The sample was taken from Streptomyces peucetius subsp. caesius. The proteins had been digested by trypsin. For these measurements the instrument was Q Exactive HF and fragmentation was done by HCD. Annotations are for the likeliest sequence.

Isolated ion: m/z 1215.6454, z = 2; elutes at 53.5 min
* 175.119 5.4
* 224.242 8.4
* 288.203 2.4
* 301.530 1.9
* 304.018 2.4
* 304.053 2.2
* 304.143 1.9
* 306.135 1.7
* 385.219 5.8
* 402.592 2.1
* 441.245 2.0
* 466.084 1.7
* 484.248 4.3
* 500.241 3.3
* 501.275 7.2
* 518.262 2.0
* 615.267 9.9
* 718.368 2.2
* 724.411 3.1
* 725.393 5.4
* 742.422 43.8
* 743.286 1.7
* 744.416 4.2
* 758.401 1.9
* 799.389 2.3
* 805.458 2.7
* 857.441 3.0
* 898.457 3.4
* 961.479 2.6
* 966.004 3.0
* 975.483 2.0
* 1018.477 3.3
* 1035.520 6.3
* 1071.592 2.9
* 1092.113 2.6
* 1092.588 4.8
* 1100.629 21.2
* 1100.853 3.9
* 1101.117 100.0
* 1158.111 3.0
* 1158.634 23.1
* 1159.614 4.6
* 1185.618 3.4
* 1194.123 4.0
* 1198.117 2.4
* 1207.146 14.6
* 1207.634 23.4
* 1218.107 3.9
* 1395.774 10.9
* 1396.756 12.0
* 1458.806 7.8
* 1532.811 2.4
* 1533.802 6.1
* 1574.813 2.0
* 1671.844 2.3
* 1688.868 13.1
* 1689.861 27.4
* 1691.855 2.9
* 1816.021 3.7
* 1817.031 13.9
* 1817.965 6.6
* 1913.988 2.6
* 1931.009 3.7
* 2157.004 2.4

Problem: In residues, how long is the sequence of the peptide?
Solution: It contains 23 residues.

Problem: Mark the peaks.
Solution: y1 at 175.119, int DIR at 385.219, y5-NH3 at 484.248, b4 at 500.241, y5 at 501.275, b5 at 615.267, y7-H2O at 724.411, y7-NH3 at 725.393, y7 at 742.422, y15-NH3²⁺ at 758.401, b7 at 799.389, y8 at 857.441, b8 at 898.457, y19²⁺ at 966.004, b9-NH3 at 1018.477, b9 at 1035.520, y10 at 1071.592, y21-NH3²⁺ at 1092.113, y21²⁺ at 1100.629, y22²⁺ at 1158.111, parent-NH3²⁺ at 1207.146, y14 at 1395.774, y15 at 1532.811, b16-NH3 at 1671.844, b16 at 1688.868, y18 at 1816.021, y19-NH3 at 1913.988, y19 at 1931.009

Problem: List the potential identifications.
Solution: DDIRDALVHPGGLTLDQLPAGTR (confidence 99%)

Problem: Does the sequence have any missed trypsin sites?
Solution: No cut occurred after R4, so the count is 1.